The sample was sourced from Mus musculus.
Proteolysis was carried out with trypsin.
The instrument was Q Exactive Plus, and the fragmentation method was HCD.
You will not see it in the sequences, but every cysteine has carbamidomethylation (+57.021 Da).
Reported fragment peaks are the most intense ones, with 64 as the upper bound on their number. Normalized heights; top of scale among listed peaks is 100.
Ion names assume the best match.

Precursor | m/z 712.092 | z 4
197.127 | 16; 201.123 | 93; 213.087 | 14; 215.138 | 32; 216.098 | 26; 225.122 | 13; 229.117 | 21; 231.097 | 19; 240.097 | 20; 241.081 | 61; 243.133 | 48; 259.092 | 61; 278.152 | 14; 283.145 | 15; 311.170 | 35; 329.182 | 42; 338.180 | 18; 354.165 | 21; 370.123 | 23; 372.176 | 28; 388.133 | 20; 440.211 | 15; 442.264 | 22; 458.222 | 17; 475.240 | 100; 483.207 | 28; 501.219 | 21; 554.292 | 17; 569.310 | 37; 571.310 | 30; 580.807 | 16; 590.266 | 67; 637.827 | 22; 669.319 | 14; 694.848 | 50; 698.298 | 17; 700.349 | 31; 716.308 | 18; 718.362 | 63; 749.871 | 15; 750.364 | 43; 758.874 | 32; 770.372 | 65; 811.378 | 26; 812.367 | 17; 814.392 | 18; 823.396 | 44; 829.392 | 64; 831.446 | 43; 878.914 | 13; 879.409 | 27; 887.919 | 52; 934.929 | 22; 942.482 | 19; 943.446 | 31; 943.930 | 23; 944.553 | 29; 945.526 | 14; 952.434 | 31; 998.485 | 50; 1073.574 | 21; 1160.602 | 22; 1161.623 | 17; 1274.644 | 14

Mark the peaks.
475.240 is y3+; 201.123 is b2+; 590.266 is y4+; 829.392 is b7+; 718.362 is y5+; 259.092 is int EE; 241.081 is int EE-H2O; 887.919 is y14++; 694.848 is y11++; 243.133 is int LE; 823.396 is y13++; 831.446 is y6+; 750.364 is y12-NH3++; 329.182 is b3+; 311.170 is b3-H2O+; 215.138 is int LE-CO; 758.874 is y12++; 952.434 is y15++; 700.349 is b6+; 571.310 is b5+; 372.176 is int LEE; 879.409 is y14-NH3++; 216.098 is int SQ; 811.378 is b7-H2O+; 943.930 is y15-NH3++; 370.123 is int EEE-H2O; 1160.602 is y9+; 442.264 is b4+; 637.827 is y10++; 354.165 is int LEE-H2O; 1073.574 is y8+; 501.219 is int LEEE; 388.133 is int EEE; 942.482 is b8+; 231.097 is int EE-CO; 338.180 is y2+; 814.392 is y13-H2O++; 812.367 is b7-NH3+; 458.222 is int SQLE; 580.807 is y9++; 749.871 is y12-H2O++; 1274.644 is y10+; 225.122 is int LE-H2O; 878.914 is y14-H2O++

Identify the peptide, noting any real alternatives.
- LSQLEEELEEEQNNSELLKDHYR, confident, 99%

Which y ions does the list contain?
y2, y3, y4, y5, y6, y8, y9, y10, y11, y12, y13, y14 and y15.

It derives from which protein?
Myosin-14 (Myh14, Q6URW6), residues 1759 to 1781.

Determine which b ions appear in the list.
b2, b3, b4, b5, b6, b7 and b8.